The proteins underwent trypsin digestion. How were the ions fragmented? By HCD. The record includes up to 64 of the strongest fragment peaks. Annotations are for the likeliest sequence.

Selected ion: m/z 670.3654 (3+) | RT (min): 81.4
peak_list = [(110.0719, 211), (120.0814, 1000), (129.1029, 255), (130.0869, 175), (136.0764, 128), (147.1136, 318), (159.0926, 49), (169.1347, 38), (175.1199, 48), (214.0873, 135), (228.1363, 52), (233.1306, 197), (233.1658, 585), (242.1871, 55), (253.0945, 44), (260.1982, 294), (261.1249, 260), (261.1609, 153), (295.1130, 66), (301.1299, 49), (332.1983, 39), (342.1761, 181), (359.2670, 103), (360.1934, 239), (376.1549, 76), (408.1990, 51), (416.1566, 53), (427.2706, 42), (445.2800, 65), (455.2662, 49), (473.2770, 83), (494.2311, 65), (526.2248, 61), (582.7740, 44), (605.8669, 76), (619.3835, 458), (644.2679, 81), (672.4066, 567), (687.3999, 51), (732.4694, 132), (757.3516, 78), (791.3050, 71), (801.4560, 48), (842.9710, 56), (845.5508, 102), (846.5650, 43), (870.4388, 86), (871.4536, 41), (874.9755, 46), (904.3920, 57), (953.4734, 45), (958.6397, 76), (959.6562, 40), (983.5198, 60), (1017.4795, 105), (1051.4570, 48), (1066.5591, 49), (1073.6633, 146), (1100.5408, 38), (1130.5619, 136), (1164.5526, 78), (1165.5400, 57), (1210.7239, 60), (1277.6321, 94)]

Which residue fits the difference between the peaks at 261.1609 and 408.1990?
The gap comes to 147.0381. The residue that fits is methionine (M) with oxidation, residue mass 147.0354.

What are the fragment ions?
y1 147.1136
y2 260.1982
y3 359.2670
y5 619.3835
y6 732.4694
y7 845.5508
y8 958.6397
y9 1073.6633
y10 1210.7239
y10^2 605.8669
y11^2 687.3999
y13^2 801.4560
y14^2 874.9755
b2 261.1609
b3 408.1990
b8 1051.4570
b9 1164.5526
b9^2 582.7740
b10 1277.6321
y1-H2O 129.1029
y1-NH3 130.0869
y2-H2O 242.1871
y14-CH4SO^2 842.9710
b9-CH4SO 1100.5408
a2 233.1658
internal-PY-CO 233.1306
internal-HD 253.0945
internal-PY 261.1249
internal-FM[Oxidation] 295.1130
internal-YH 301.1299
internal-PYV 360.1934
internal-M[Oxidation]LD 376.1549
internal-DYH 416.1566
internal-LPYV 473.2770
immonium H 110.0719
immonium F 120.0814
immonium Y 136.0764

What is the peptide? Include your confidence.
LFM[Oxidation]LDYHDLLLPYVLK
Confidence: very high

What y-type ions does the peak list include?
y1, y2, y3, y5, y6, y7, y8, y9, y10, y11, y13 and y14.

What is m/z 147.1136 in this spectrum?
m/z 147.1136: y1, the last residue (K), charge 1+.

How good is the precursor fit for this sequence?
The m/z should be 670.3654 in theory, so the error is 0.0 ppm.

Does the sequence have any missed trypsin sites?
None were missed.